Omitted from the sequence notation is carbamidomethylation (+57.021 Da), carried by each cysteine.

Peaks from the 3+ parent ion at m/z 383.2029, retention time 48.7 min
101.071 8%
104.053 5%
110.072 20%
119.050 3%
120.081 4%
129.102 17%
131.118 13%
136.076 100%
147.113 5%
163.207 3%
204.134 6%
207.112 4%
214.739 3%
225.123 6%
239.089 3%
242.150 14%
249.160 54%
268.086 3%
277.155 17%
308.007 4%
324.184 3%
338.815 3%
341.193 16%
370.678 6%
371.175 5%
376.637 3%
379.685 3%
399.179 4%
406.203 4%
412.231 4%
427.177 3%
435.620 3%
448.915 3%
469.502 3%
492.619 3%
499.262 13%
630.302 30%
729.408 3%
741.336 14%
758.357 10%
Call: LYLQMSAHGK (99%)
Monoisotopic mass: 1146.5856 Da
Protein: Cartilage acidic protein 1 (Crtac1, Q8R555)
Species: Mus musculus
Observed mass: 1146.587 Da
Ion assignments: [(147.113, "y1 +K"), (204.134, "y2 +G"), (341.193, "y3 +H"), (412.231, "y4 +A"), (499.262, "y5 +S"), (630.302, "y6 +M"), (758.357, "y7 +Q"), (379.685, "y7 2+"), (277.155, "b2 +LY"), (129.102, "y1-H2O"), (741.336, "y7-NH3"), (370.678, "y7-H2O 2+"), (371.175, "y7-NH3 2+"), (249.160, "a2"), (242.150, "internal-LQ"), (427.177, "internal-MSAH"), (101.071, "imm Q"), (104.053, "imm M"), (110.072, "imm H"), (136.076, "imm Y")]

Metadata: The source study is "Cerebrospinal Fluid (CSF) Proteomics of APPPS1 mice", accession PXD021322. The specimen is from Mus musculus. Sample conditions: material: cerebrospinal fluid; time: adult. Cleaved with trypsin. MS/MS on Q Exactive, fragmentation by HCD.